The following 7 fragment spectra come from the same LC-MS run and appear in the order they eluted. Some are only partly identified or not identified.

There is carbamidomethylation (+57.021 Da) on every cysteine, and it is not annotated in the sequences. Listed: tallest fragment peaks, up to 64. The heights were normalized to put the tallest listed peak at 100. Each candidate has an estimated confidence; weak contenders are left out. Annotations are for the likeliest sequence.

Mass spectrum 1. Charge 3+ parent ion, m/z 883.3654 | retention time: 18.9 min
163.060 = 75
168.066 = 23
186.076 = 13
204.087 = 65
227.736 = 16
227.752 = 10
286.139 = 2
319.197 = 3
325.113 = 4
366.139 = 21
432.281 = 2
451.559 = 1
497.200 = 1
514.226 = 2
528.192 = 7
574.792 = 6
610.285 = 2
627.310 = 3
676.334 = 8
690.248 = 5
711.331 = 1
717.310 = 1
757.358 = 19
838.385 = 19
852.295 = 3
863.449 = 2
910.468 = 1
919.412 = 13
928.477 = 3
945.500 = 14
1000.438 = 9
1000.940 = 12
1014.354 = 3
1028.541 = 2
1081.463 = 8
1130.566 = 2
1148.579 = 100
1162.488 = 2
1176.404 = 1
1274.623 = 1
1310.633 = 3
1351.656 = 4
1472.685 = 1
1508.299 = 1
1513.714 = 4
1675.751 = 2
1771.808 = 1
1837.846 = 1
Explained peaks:
- oxonium HexNAc-2H2O, 168.066
- oxonium HexNAc-H2O, 186.076
- oxonium HexNAc, 204.087
- b3, 286.139
- y3, 319.197
- oxonium HexHexNAc, 366.139
- y4, 432.281
- b5-NH3, 497.200
- b5, 514.226
- oxonium Hex2HexNAc, 528.192
- Y1 2+, 574.792
- b6-NH3, 610.285
- b6, 627.310
- Y2 2+, 676.334
- b7-NH3, 711.331
- Y3 2+, 757.358
- Y4 2+, 838.385
- Y5 2+, 919.412
- Y0, 945.500
- Y1, 1148.579
- Y2, 1351.656
- Y3, 1513.714
- Y4, 1675.751
Interpretation: DAVNN(+1702.58)ITAK
P(correct): 0.90
Intensity explained: 67%

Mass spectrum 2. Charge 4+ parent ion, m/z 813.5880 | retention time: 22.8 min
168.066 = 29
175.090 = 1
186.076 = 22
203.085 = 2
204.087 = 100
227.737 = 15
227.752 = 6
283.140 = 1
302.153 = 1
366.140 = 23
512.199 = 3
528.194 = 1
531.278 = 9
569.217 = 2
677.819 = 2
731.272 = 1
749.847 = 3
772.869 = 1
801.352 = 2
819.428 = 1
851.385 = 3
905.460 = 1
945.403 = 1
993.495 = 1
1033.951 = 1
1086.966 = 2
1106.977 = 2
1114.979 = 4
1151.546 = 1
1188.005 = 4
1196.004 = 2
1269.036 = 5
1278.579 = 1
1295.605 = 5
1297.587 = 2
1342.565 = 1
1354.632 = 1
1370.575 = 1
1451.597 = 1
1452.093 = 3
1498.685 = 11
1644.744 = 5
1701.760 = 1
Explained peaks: -
Interpretation: no peptide assigned

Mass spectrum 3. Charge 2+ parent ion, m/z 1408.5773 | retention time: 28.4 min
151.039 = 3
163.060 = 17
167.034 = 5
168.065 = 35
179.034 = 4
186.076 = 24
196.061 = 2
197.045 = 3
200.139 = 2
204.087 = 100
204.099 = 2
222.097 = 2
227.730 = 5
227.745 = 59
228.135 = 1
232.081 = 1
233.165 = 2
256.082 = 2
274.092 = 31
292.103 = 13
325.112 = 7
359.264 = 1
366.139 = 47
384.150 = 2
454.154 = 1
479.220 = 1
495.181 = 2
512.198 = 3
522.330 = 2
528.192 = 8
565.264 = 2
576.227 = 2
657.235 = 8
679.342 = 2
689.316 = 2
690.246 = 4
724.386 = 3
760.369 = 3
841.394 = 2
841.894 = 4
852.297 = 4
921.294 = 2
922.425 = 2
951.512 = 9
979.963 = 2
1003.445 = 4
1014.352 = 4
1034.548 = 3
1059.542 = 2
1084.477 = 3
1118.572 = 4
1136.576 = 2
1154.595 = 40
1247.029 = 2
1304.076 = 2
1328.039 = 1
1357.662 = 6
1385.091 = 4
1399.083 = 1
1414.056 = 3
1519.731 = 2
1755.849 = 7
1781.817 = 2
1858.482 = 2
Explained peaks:
- oxonium HexNAc-2H2O, 168.065
- oxonium HexNAc-H2O, 186.076
- a2, 200.139
- oxonium HexNAc, 204.087
- b2, 228.135
- y3, 359.264
- oxonium HexHexNAc, 366.139
- y4, 522.330
- oxonium Hex2HexNAc, 528.192
- b5-NH3, 576.227
- Y2 2+, 679.342
- b6-NH3, 689.316
- y6, 724.386
- Y3 2+, 760.369
- Y4 2+, 841.394
- Y4 2+ 13C, 841.894
- Y5 2+, 922.425
- Y0, 951.512
- Y1, 1154.595
- Y2, 1357.662
- Y3, 1519.731
Interpretation: NISDYLVK plus an N-glycan near 1865 Da; its composition is open
P(correct): 0.90

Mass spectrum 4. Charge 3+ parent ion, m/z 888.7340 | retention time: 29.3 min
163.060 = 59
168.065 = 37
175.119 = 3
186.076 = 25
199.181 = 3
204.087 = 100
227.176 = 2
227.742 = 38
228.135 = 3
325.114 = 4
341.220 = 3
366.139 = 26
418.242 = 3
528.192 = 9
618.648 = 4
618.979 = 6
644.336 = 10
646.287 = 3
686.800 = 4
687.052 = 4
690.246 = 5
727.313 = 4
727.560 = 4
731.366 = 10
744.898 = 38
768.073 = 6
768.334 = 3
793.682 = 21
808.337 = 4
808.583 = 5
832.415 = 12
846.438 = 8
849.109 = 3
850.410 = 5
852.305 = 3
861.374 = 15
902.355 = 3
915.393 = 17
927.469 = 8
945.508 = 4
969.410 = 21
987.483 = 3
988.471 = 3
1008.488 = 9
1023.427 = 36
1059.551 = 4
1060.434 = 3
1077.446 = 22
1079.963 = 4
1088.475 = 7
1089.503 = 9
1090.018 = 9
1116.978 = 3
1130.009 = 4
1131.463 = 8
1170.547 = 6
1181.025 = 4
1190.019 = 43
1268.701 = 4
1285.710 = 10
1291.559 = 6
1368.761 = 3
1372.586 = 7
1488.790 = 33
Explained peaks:
- oxonium HexNAc-2H2O, 168.065
- y1, 175.119
- oxonium HexNAc-H2O, 186.076
- a2, 199.181
- oxonium HexNAc, 204.087
- b2, 227.176
- internal LN, 228.135
- b3, 341.220
- oxonium HexHexNAc, 366.139
- y4, 418.242
- oxonium Hex2HexNAc, 528.192
- Y3 3+, 618.648
- Y3 3+ 13C, 618.979
- y6, 644.336
- y7, 731.366
- Y1 2+, 744.898
- y8, 832.415
- Y2 2+, 846.438
- Y3 2+, 927.469
- y9, 945.508
- Y4 2+, 1008.488
- y10, 1059.551
- Y5 2+, 1089.503
- Y0, 1285.710
- Y1, 1488.790
Interpretation: LLN(+1378.48)LTSPEATAR
P(correct): 0.90
Intensity explained: 48%

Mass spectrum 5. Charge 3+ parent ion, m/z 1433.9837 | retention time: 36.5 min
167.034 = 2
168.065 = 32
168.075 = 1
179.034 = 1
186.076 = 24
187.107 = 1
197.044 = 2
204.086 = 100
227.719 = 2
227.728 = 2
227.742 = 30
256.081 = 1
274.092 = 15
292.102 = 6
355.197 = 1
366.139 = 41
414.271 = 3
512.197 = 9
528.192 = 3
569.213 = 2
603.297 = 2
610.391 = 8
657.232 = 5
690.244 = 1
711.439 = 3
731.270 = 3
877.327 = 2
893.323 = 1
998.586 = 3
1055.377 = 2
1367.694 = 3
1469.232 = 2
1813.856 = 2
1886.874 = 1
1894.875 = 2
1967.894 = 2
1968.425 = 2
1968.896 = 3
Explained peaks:
- oxonium HexNAc-2H2O, 168.065
- oxonium HexNAc-H2O, 186.076
- b2, 187.107
- oxonium HexNAc, 204.086
- b4-H2O, 355.197
- oxonium HexHexNAc, 366.139
- y4, 414.271
- oxonium HexHexNAcFuc, 512.197
- oxonium Hex2HexNAc, 528.192
- y6, 610.391
- y7, 711.439
- y10, 998.586
- Y1 2+, 1367.694
- Y2 2+, 1469.232
Interpretation: SVSVAAGDSATLNCTVSSLTPVGPIK carrying about 1769 Da of N-glycan of unsettled composition
P(correct): 0.90

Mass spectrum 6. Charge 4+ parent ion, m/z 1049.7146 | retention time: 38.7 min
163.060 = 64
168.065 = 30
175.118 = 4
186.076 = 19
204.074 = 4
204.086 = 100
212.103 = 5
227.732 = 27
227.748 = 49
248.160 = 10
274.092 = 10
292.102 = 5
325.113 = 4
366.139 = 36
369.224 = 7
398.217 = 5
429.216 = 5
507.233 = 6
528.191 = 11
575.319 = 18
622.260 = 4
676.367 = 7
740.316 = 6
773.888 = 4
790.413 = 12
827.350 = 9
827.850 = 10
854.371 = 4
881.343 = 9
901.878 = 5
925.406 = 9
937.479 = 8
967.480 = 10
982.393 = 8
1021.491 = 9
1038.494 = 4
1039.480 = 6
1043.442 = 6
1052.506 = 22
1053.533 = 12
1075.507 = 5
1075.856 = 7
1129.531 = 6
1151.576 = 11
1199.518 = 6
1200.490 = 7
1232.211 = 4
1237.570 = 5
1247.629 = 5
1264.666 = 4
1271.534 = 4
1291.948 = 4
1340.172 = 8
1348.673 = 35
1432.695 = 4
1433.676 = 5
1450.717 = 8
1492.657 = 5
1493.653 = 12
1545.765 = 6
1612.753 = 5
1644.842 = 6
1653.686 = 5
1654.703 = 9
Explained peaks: -
Interpretation: no reliable match

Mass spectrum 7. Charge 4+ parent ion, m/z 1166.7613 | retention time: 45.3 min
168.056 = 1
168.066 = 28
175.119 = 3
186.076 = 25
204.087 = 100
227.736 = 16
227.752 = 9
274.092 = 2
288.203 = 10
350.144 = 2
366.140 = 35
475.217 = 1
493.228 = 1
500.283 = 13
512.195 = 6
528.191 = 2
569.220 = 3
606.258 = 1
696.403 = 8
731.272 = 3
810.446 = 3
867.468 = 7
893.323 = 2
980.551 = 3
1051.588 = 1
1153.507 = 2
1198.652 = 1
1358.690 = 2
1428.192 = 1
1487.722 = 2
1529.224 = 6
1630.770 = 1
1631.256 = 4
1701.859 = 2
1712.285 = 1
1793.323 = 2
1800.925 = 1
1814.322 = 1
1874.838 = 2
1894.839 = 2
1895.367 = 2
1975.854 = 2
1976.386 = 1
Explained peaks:
- oxonium HexNAc-2H2O, 168.066
- y1, 175.119
- oxonium HexNAc-H2O, 186.076
- oxonium HexNAc, 204.087
- y2, 288.203
- oxonium HexHexNAc, 366.140
- b4-H2O, 475.217
- b4, 493.228
- y4, 500.283
- oxonium HexHexNAcFuc, 512.195
- oxonium Hex2HexNAc, 528.191
- b5-H2O, 606.258
- y6, 696.403
- y7, 810.446
- y8, 867.468
- y9, 980.551
- y10, 1051.588
- b10, 1153.507
- y11, 1198.652
- y12, 1358.690
- y13, 1487.722
- Y1 2+, 1529.224
- Y2 2+, 1630.770
- y15, 1701.859
- y16, 1800.925
Interpretation: DIYTMMGQN(+1809.67)VTLECFALGNPVPDIR
P(correct): 0.90
Intensity explained: 83%

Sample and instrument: The proteins underwent trypsin digestion. Fragmentation: HCD.